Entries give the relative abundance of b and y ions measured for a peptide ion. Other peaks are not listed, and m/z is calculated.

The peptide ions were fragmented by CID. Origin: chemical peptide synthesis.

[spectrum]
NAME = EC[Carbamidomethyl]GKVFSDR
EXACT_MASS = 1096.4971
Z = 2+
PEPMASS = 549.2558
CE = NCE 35
        mass    Rel. Int.   annotation
======================================
     175.119         2600           y1
     238.102          200         b4++
     262.627          200         y4++
     290.146         7202           y2
     347.102          300           b3
     376.208          400         y6++
     377.178         2900           y3
     404.719          800         y7++
     462.200          300         b8++
     475.197          700           b4
     484.735        10000         y8++
     524.246         7598           y4
     574.265         1000           b5
     623.315         7500           y5
     721.334          300           b6
     751.410          700           y6
     808.431         3999           y7
     923.393         2200           b8

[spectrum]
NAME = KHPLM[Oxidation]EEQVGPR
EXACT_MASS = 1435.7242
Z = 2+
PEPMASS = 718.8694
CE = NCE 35
        mass    Rel. Int.   annotation
======================================
     266.161         1100           b2
     329.193          300           y3
     428.262          100           y4
     554.776          200         b9++
     556.320          400           y5
     586.292         2300        y10++
     623.333         1600           b5
     654.822        10000        y11++
     685.363          300           y6
     752.376          200           b6
     814.405          200           y7
     881.419          200           b7
     961.441          300           y8
    1009.477          100           b8
    1074.525          900           y9
    1108.546         1400           b9
    1171.578         7500          y10

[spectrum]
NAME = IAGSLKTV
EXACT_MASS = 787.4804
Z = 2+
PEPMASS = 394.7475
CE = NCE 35
        mass    Rel. Int.   annotation
======================================
     118.086          400           y1
     185.128         3701           b2
     219.134         1200           y2
     230.660          100         y4++
     242.150          300           b3
     285.684          400         b6++
     302.687          400         y6++
     329.182          500           b4
     336.208         1899         b7++
     338.205          400         y7++
     347.229          400           y3
     442.266          400           b5
     460.313          700           y4
     547.345          400           y5
     570.361          900           b6
     604.366        10000           y6
     671.409         1500           b7
     675.404         2000           y7

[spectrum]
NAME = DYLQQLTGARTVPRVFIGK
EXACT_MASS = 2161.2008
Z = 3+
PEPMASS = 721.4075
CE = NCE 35
        mass    Rel. Int.   annotation
======================================
     232.647          100         y4++
     279.098         1200           b2
     392.182          600           b3
     408.758          100         y7++
     520.240          300           b4
     573.799          100        b10++
     586.867          500        y10++
     624.323          200        b11++
     648.299          300           b5
     650.896         1899        y12++
     673.857          200        b12++
     701.420         2800        y13++
     757.962         3999        y14++
     761.383          300           b6
     800.434          200        b14++
     816.509         1300           y7
     821.991         4399        y15++
     862.430          200           b7
     886.021        10000        y16++
     915.577          200           y8
     923.502          300        b16++
     942.562         6499        y17++
     980.044         1200        b17++
    1008.555         1300        b18++
    1016.625          400           y9

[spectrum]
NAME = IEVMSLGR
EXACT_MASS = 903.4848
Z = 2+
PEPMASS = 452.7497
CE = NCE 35
        mass    Rel. Int.   annotation
======================================
     175.119          100           y1
     216.632          200         y4++
     232.140          400           y2
     243.134         5000           b2
     331.686          200         y6++
     342.202         1700           b3
     345.224          400           y3
     396.208          100         y7++
     432.257         1801           y4
     473.243          400           b4
     560.275          200           b5
     563.297         3301           y5
     662.365        10000           y6
     673.359          200           b6
     791.408          600           y7